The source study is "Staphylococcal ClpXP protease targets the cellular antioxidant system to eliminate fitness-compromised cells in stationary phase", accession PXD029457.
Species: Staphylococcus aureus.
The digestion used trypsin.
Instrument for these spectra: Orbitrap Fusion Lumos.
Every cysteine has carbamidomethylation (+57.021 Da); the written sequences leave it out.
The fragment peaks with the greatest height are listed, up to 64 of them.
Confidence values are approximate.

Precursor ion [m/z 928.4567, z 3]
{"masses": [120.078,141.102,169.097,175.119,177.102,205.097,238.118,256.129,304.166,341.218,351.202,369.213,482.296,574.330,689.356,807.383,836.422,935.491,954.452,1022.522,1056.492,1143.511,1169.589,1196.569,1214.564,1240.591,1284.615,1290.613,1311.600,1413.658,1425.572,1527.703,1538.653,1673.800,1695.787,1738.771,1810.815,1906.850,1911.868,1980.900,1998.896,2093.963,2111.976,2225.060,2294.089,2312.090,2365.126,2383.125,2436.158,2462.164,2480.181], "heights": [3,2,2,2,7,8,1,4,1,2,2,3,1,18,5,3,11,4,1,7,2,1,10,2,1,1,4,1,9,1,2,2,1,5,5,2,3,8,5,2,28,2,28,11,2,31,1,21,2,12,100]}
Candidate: GFVPASLISTDFIEDFSVFDGQTIR with a sodium ion in place of a proton (+21.982 Da) (unlocalised)
Chance of being right: 0.90
Protein: Small ribosomal subunit protein bS1 (rpsA, Q99U14); Species: Staphylococcus aureus
Fragment assignments: y22 2480.181, y20 2312.090, y17 1998.896, y18 2111.976, y21 2383.125, y5 574.330, y22-H2O 2462.164, y19 2225.060, y7 836.422, y10 1169.589, b2 205.097, a2 177.102, y9 1022.522, y16 1911.868, y14 1673.800, y6 689.356, y8 935.491, y11 1284.615, int(PAS) 256.129, int(PASL) 369.213, y15 1810.815, int(PA-CO) 141.102, int(PA) 169.097, y20-H2O 2294.089, y18-H2O 2093.963, y17-H2O 1980.900, y18(2+) 1056.492, y1 175.119, int(PAS-H2O) 238.118, y22(2+) 1240.591, y21-H2O 2365.126, b3 304.166, y12 1413.658, int(PASLI) 482.296